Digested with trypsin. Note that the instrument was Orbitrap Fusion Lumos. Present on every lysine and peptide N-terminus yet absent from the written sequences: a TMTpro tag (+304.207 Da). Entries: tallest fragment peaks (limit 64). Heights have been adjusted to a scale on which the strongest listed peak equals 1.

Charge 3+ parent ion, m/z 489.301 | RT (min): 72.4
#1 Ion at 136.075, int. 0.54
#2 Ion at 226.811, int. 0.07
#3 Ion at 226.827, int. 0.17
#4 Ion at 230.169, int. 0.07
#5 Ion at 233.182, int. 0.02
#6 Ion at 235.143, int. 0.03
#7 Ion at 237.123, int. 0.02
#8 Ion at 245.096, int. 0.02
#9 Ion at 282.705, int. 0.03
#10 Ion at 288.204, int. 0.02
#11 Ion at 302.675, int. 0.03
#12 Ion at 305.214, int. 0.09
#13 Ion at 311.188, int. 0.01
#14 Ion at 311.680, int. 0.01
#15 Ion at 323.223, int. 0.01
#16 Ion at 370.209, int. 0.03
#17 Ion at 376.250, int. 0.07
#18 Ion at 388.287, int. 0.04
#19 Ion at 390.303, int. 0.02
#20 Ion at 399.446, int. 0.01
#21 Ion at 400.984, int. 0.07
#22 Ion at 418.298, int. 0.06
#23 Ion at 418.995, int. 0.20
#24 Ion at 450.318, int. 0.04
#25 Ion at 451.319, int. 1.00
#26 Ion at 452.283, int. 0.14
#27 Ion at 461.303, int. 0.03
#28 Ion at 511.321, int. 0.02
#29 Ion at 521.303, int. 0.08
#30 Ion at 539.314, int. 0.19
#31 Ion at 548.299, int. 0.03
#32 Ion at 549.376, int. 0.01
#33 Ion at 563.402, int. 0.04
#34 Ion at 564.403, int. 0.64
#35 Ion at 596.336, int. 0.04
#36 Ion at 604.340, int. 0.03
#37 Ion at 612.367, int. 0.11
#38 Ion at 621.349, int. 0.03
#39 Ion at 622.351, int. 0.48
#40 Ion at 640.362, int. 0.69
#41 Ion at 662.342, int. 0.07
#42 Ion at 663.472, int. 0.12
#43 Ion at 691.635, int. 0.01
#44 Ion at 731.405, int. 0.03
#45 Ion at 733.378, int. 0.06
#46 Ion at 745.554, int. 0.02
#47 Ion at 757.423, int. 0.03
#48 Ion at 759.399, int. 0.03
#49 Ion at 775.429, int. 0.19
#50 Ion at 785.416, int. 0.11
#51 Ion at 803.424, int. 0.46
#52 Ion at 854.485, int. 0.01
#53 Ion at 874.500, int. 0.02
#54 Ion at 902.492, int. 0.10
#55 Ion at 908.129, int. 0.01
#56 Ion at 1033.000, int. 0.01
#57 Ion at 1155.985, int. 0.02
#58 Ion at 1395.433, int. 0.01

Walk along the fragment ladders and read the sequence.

With a charge of 3+, the precursor at m/z 489.301 amounts to 1464.881 Da as a neutral molecule.

y series | from C-terminus | start H2O + H+ (19.018):
y1 451.319: +432.301 = K(+304.21)
y2 564.403: +113.084 = L/I
y3 663.472: +99.069 = V
Remaining mass between the last y ion and MH+: 802.42 = a gap, not read here

b series, reading in from the N-terminus, initial value a proton (1.007):
b1 452.283: +451.276 = F with the terminal +304.21
b2 539.314: +87.031 = S
b3 640.362: +101.048 = T
b4 803.424: +163.062 = Y
b5 902.492: +99.068 = V
From the final b ion to the full peptide (MH+, water subtracted): 545.39 = a gap (could be K(+304.21) + L/I, in either order)

So the match is FSTYVIK, and its mass works out to 1464.884 Da. The mass differences alone cannot distinguish L from I.

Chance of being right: 0.98
Ion assignments: {"136.075": "imm. Y", "282.705": "y2^2+", "305.214": "intact tag", "451.319": "y1", "452.283": "b1", "511.321": "a2", "521.303": "b2-H2O", "539.314": "b2", "564.403": "y2", "612.367": "a3", "622.351": "b3-H2O", "640.362": "b3", "663.472": "y3", "775.429": "a4", "785.416": "b4-H2O", "803.424": "b4", "874.500": "a5", "902.492": "b5"}